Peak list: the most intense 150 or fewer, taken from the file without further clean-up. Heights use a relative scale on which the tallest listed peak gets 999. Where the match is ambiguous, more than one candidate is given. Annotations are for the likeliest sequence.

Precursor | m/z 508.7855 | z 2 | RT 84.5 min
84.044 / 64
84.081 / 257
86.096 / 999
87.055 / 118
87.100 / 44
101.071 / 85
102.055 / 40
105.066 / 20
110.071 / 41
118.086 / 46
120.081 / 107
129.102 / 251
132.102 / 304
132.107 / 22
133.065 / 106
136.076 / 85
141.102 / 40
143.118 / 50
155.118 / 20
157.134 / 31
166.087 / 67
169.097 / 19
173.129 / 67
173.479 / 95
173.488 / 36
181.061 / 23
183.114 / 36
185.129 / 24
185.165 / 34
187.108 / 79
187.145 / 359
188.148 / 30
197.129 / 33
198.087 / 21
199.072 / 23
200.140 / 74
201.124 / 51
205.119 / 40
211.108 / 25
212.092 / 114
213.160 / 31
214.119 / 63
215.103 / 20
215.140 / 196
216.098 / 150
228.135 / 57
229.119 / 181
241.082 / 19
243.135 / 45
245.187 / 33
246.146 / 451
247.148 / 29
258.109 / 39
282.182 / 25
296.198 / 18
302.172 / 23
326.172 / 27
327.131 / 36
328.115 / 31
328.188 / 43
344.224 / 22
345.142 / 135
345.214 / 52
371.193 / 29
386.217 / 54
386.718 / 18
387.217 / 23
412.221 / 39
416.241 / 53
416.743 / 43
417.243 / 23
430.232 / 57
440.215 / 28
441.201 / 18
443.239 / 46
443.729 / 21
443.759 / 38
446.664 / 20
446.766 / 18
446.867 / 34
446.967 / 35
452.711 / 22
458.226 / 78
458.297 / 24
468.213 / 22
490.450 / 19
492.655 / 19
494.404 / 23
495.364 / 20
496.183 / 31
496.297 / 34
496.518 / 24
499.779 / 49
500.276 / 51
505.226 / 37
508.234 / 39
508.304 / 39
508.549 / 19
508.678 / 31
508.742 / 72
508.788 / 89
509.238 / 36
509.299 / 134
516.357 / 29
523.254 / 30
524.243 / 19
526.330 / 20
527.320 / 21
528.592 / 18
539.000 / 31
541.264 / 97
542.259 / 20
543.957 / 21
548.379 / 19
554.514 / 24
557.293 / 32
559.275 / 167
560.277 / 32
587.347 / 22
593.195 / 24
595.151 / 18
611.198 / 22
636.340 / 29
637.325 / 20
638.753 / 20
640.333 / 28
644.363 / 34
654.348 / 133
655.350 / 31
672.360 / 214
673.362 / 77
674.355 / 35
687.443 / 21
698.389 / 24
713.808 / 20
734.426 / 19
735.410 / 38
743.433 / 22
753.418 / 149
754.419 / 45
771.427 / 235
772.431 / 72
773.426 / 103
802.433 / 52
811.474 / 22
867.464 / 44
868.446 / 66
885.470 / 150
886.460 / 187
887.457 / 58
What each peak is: 132.102 -> y1, 246.146 -> y2, 345.214 -> y3, 458.297 -> y4, 587.347 -> y5, 802.433 -> y7, 215.140 -> b2, 302.172 -> b3, 430.232 -> b4, 559.275 -> b5, 672.360 -> b6, 771.427 -> b7, 885.470 -> b8, 228.135 -> y2-H2O, 229.119 -> y2-NH3, 328.188 -> y3-NH3, 197.129 -> b2-H2O, 412.221 -> b4-H2O, 541.264 -> b5-H2O, 654.348 -> b6-H2O, 753.418 -> b7-H2O, 867.464 -> b8-H2O, 868.446 -> b8-NH3, 187.145 -> a2, 644.363 -> a6, 743.433 -> a7, 499.779 -> prec-H2O²⁺, 500.276 -> prec-NH3²⁺, 508.788 -> prec²⁺, 173.129 -> int(LS-CO), 183.114 -> int(LS-H2O), 185.165 -> int(LV-CO), 198.087 -> int(SQ-H2O), 201.124 -> int(LS), 213.160 -> int(LV), 214.119 -> int(VN), 216.098 -> int(SQ), 243.135 -> int(EL), 258.109 -> int(QE), 327.131 -> int(SQE-H2O), 345.142 -> int(SQE), 371.193 -> int(QEL), 458.226 -> int(LSQE), 84.044 -> E-H2O immonium, 86.096 -> L/I immonium, 87.055 -> N immonium, 101.071 -> Q immonium, 102.055 -> E immonium, 87.100 -> L/I immonium 13C, 188.148 -> a2 13C, 247.148 -> y2 13C, 560.277 -> b5 13C, 655.350 -> b6-H2O 13C, 673.362 -> b6 13C, 754.419 -> b7-H2O 13C, 772.431 -> b7 13C
ID: TLSQELVNL
Certainty: 99%
Modifications: none
Explained intensity: 60%
Cleavages seen: 7 of 8
Protein match: Microtubule-associated tumor suppressor 1 (MTUS1, Q9ULD2)
Position in protein: 956-964
Observed mass: 1015.556 Da

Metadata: Organism: Homo sapiens. The sample: run type: fraction series; strain: SK-N-MC expressing HLA-A*02:01; material: cells; health: Ewing sarcoma; treatment: interferon gamma; dose: 100 IU/mL; time: 24 h; extract: HLA class I peptides (bb7.2 immunoprecipitation); fraction: 5. Enzyme: none (no digestion step). MS/MS on Orbitrap Fusion, fragmentation by HCD.